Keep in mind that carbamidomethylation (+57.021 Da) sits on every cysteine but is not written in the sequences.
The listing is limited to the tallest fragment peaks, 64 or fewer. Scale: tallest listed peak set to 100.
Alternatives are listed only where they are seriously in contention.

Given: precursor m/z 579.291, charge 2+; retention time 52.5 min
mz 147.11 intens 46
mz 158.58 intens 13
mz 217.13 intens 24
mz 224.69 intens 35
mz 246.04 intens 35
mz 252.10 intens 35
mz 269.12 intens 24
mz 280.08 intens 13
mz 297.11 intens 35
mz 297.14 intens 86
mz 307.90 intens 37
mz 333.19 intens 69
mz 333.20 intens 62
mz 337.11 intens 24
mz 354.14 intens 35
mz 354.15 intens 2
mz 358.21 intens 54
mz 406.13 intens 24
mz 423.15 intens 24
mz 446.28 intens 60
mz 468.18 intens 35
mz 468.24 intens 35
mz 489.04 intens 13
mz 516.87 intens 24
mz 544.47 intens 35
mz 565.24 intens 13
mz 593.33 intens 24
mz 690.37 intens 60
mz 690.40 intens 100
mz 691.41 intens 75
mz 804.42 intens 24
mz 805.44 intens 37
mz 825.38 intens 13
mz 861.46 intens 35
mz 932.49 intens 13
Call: (-17.03)-QNAGNPFLWK
Confidence in the match: near certain
Elemental formula: C55H76N14O14
Cleavages seen: 8 of 9
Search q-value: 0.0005
Residues whose order the peaks leave open: Q1-N2
Annotated peaks:
690.40	y5+
691.41	y5+ 13C
333.19	y2+
446.28	y3+
358.21	int PFL
147.11	y1+
297.11	b3+
354.14	b4+
468.18	b5+
861.46	y7+
269.12	a3+
337.11	b4-NH3+
593.33	y4+
804.42	y6+
280.08	b3-NH3+
565.24	b6+
825.38	b8+
932.49	y8+

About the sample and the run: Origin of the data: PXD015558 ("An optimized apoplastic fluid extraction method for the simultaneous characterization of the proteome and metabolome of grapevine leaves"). Sample: Vitis vinifera. Recorded for this sample: material: leaf apoplastic fluid; extract: apoplastic proteins, methanol/ammonium acetate precipitated, in-gel trypsin digest. The proteins were cleaved with trypsin. The instrument was TripleTOF 6600.